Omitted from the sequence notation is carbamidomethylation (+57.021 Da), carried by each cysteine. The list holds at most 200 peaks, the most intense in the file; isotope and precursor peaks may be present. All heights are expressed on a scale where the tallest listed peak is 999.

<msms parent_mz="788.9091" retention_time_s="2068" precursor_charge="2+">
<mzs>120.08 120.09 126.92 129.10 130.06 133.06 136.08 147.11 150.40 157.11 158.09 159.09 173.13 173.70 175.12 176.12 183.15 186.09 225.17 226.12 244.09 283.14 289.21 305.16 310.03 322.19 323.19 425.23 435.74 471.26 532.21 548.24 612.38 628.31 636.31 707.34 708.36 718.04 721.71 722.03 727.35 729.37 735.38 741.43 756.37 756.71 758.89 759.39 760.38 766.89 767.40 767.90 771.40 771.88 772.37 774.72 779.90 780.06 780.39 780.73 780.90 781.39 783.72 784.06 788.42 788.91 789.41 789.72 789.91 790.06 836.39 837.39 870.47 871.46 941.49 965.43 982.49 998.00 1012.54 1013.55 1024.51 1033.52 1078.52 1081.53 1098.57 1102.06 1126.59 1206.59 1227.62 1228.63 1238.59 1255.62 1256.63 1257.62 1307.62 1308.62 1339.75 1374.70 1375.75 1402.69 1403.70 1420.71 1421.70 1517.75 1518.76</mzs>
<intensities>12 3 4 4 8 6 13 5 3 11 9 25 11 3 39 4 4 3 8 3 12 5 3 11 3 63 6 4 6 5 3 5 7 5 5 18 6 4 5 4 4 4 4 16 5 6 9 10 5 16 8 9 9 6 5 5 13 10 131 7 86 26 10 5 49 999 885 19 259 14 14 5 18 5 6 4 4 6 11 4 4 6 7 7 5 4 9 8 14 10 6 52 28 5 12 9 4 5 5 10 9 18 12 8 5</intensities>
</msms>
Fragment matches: 175.12 = y1 | 322.19 = y2 | 636.31 = y5 | 707.34 = y6 | 836.39 = y7 | 965.43 = y8 | 1078.52 = y9 | 1206.59 = y11 | 1307.62 = y12 | 1420.71 = y13 | 612.38 = b6 | 741.43 = b7 | 870.47 = b8 | 435.74 = b8++ | 941.49 = b9 | 471.26 = b9++ | 1012.54 = b10 | 1126.59 = b11 | 1255.62 = b12 | 628.31 = b12++ | 1402.69 = b13 | 157.11 = y1-H2O | 158.09 = y1-NH3 | 305.16 = y2-NH3 | 548.24 = y4-NH3 | 1238.59 = b12-NH3 | 1374.70 = a13 | 779.90 = precursor-H2O++ | 780.39 = precursor-NH3++ | 788.91 = precursor++ | 186.09 = internal AN | 244.09 = internal NE | 120.08 = imm. F | 176.12 = y1 M+1 | 323.19 = y2 M+1 | 780.90 = precursor-NH3++ M+1 | 781.39 = precursor-NH3++ M+2 | 789.41 = precursor++ M+1 | 789.91 = precursor++ M+2 | 837.39 = y7 M+1 | 1256.63 = b12 M+1 | 1308.62 = y12 M+1 | 1403.70 = b13 M+1
Likeliest peptide: RLTGALEEAANEFR [almost certain, 99%]
Chemical formula: C67H109N21O23
Calculated monoisotopic mass: 1575.8005 Da
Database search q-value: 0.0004
Organism: Escherichia coli
Stretches of unproven order: G4-A5

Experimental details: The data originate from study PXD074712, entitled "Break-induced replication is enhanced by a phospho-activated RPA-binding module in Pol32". The study's record names Escherichia coli and Saccharomyces cerevisiae. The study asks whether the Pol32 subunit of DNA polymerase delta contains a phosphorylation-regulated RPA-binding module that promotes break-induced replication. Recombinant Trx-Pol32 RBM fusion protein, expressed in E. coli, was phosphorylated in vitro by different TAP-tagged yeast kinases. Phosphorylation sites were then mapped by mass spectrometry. Sample details: material: recombinant Trx-Pol32 RBM (aa 248-264) fusion protein expressed in E. coli; treatment: in vitro kinase reaction with TAP-tagged Cdc7. Proteolytic enzyme: trypsin. The peptide ions were fragmented by HCD; the mass spectrometer was Orbitrap Exploris 480.